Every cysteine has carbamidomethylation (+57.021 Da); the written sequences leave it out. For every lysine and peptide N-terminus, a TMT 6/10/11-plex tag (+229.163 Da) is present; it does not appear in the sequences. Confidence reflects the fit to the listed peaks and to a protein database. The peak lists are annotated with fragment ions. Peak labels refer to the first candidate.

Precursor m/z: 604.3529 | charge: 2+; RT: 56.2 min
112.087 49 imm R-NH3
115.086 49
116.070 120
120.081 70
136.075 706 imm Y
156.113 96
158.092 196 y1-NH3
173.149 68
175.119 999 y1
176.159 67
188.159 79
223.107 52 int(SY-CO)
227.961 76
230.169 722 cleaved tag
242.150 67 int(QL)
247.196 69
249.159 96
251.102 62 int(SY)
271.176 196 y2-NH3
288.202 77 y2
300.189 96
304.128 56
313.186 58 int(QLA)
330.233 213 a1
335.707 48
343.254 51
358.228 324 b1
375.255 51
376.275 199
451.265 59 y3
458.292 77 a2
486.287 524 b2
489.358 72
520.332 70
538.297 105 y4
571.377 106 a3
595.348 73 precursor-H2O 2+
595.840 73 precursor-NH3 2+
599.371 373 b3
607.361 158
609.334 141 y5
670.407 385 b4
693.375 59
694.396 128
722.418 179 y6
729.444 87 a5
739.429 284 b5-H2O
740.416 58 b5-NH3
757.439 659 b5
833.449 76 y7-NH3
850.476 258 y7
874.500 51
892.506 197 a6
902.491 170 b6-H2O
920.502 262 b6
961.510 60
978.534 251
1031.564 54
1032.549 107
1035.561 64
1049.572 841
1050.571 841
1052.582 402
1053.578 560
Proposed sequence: QQLASYIR, 99%
Monoisotopic mass: 1206.6924 Da
Mass error: -0.9 ppm
Share of listed intensity explained: 61%
Bonds covered: 7 of 7
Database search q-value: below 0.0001
Protein: LD43819p (Dmel\CG1416, Q9V9Q4)
Observed mass: 1206.691 Da
Order not shown by the fragments: none

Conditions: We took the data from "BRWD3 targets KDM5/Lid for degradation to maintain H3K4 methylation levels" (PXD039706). Taxonomy: Drosophila melanogaster. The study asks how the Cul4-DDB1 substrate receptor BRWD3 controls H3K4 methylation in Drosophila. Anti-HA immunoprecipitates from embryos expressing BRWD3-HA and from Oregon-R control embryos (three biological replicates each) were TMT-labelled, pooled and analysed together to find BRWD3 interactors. Experimental condition: material: embryos; time: 18-24 h after egg laying; extract: anti-HA immunoprecipitation; mixed conditions: BRWD3-HA IP and Oregon-R control IP, 3 replicates each. Enzyme used for proteolysis: trypsin. Tandem mass spectra were obtained on Orbitrap Fusion by means of HCD fragmentation.